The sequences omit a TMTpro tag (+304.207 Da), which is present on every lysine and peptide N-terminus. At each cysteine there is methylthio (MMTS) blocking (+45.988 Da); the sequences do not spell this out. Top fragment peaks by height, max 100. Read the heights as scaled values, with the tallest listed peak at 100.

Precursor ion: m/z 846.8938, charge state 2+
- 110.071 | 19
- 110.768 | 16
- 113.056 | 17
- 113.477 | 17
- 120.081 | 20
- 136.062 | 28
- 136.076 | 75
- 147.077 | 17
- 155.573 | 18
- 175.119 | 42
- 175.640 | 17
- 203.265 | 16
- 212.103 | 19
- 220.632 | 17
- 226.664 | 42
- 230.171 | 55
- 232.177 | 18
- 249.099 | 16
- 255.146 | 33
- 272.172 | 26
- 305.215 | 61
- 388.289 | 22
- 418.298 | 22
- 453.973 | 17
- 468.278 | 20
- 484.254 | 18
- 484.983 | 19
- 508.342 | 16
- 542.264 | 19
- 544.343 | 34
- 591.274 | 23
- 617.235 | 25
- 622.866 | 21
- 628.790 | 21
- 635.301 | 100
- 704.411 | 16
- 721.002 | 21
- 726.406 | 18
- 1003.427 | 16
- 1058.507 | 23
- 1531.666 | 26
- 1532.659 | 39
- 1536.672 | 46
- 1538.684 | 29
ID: YTAESSDTLCPR, medium
Neutral mass: 1691.773 Da
Assignments:
- y5, 635.301
- immonium Y, 136.076
- cleaved tag, 305.215
- y1, 175.119
- y2-NH3, 255.146
- y2, 272.172
- b7, 1058.507
- b1, 468.278

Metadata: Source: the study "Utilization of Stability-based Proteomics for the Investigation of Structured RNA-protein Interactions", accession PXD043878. Organism: Homo sapiens. Digestion was done with trypsin. These are HCD spectra acquired on Orbitrap Exploris 480.